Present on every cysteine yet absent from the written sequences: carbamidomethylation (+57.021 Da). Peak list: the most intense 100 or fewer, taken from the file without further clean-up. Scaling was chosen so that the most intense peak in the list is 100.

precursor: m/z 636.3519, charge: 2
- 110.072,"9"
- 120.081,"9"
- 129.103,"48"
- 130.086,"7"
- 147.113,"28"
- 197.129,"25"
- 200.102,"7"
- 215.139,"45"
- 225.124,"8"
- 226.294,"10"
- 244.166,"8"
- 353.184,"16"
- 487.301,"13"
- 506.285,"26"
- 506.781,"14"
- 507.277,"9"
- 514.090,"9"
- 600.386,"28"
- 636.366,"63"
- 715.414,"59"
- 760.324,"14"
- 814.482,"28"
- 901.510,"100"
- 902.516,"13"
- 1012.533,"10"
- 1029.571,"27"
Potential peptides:
#1 ELQSVDISRPK	99%
Elemental formula: C54H94N16O19
Calculated monoisotopic mass: 1270.6881 Da
Mass error: +0.9 ppm
Bonds covered: 8 of 10
Precursor neutral mass: 1270.689 Da
Order taken from the database: E1-L2, S8-R9
Fragment annotation: {"147.113": "y1", "244.166": "y2", "487.301": "y4", "600.386": "y5", "715.414": "y6", "814.482": "y7", "901.510": "y8", "1029.571": "y9", "129.103": "y1-18", "130.086": "y1-17", "1012.533": "y9-17", "506.285": "y9-18^2", "225.124": "b2-18", "353.184": "b3-18", "215.139": "a2", "902.516": "y8 iso1"}

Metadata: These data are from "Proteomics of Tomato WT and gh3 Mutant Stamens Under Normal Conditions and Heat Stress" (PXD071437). The analysed material came from Solanum lycopersicum. Recorded for this sample: strain: Micro-Tom; material: stamens from 10 mm floral buds. Proteolytic enzyme: trypsin. Analysis was carried out on Q Exactive.